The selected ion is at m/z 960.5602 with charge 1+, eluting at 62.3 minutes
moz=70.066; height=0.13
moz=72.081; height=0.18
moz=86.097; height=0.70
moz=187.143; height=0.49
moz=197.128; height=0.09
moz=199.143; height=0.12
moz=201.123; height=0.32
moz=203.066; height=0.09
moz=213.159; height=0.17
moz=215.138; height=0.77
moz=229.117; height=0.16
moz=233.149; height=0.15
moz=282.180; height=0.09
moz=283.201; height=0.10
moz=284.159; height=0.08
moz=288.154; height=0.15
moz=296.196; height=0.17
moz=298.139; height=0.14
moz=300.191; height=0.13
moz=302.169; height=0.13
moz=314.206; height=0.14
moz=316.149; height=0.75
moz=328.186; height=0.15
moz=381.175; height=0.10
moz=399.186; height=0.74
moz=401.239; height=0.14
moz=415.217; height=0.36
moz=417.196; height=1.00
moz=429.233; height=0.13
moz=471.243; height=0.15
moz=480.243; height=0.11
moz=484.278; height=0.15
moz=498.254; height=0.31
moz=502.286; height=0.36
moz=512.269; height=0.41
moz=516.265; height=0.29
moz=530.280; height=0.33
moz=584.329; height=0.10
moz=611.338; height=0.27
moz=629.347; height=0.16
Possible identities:
1) TLSDIVVTL, 0.99
Modified residues: none; Chemical formula: C43H77N9O15; Monoisotopic mass: 959.5539 Da; Explained intensity: 80%; Cleavages seen: 6 of 8; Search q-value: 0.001; Protein match: Transcription initiation factor TFIID subunit 8 (TAF8, Q7Z7C8); Protein positions: 89-97; Order not shown by the fragments: T1-L2, T8-L9
Ion assignments:
y2+: 233.15
b2+: 215.14
b3+: 302.17
b4+: 417.20
b5+: 530.28
b6+: 629.35
y3-H2O+: 314.21
b4-H2O+: 399.19
b5-H2O+: 512.27
b6-H2O+: 611.34
a2+: 187.14
a5+: 502.29
VV internal: 199.14
LS internal: 201.12
SD internal: 203.07
IV internal: 213.16
DI internal: 229.12
VVT-H2O internal: 282.18
LSD-H2O internal: 298.14
VVT internal: 300.19
LSD internal: 316.15
DIV internal: 328.19
SDIV internal: 415.22
LSDI internal: 429.23
imm(V): 72.08
imm(L/I): 86.10

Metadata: Organism: Homo sapiens. Recorded for this sample: material: kidney tumour tissue; clinical group: renal cell carcinoma; extract: HLA class I immunopeptides (W6/32 immunoprecipitation); fraction: 7. Enzyme field: none; sample not digested. Source instrument: Q Exactive HF.